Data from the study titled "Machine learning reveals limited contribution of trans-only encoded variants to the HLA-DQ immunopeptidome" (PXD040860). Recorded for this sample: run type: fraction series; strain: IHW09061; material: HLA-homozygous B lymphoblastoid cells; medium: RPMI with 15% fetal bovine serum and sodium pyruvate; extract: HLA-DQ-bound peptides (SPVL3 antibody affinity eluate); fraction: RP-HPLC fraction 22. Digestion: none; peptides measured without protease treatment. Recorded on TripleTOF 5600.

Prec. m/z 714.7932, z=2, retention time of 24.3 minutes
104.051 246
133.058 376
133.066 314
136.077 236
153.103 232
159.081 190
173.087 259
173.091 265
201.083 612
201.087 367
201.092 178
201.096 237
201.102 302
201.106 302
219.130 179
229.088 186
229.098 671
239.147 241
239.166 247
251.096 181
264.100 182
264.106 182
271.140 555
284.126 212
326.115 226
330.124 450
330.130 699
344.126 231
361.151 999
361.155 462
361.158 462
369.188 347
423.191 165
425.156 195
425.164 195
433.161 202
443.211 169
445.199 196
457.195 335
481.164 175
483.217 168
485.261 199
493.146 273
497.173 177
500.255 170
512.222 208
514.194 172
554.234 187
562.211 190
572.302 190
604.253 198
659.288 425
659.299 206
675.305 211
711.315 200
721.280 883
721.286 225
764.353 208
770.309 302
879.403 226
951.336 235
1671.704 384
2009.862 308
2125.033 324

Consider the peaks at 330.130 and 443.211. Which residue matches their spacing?
Between the peaks lies a gap of 113.081, matching leucine or isoleucine (L/I), for which the residue mass is 113.084.

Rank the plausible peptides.
* AEELESYMDPMN | confident

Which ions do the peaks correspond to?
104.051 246 imm. M
133.058 376 y1
133.066 314 unknown
136.077 236 imm. Y
153.103 232 unknown
159.081 190 unknown
173.087 259 unknown
173.091 265 a2
201.083 612 unknown
201.087 367 b2
201.092 178 unknown
201.096 237 unknown
201.102 302 unknown
201.106 302 unknown
219.130 179 unknown
229.088 186 unknown
229.098 671 unknown
239.147 241 unknown
239.166 247 unknown
251.096 181 unknown
264.100 182 y2
264.106 182 unknown
271.140 555 unknown
284.126 212 unknown
326.115 226 unknown
330.124 450 unknown
330.130 699 b3
344.126 231 y3-NH3
361.151 999 unknown
361.155 462 y3
361.158 462 unknown
369.188 347 unknown
423.191 165 unknown
425.156 195 unknown
425.164 195 unknown
433.161 202 unknown
443.211 169 b4
445.199 196 unknown
457.195 335 unknown
481.164 175 unknown
483.217 168 unknown
485.261 199 unknown
493.146 273 unknown
497.173 177 internal-SYMD
500.255 170 unknown
512.222 208 unknown
514.194 172 unknown
554.234 187 b5-H2O
562.211 190 unknown
572.302 190 unknown
604.253 198 unknown
659.288 425 b6
659.299 206 unknown
675.305 211 unknown
711.315 200 unknown
721.280 883 unknown
721.286 225 unknown
764.353 208 unknown
770.309 302 unknown
879.403 226 unknown
951.336 235 unknown
1671.704 384 unknown
2009.862 308 unknown
2125.033 324 unknown

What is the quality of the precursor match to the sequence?
Calc. m/z 714.7865, error +9.3 ppm.

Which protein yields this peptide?
45 kDa calcium-binding protein (SDF4, Q9BRK5), residues 300 to 311.

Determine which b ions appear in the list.
b2, b3, b4 and b6.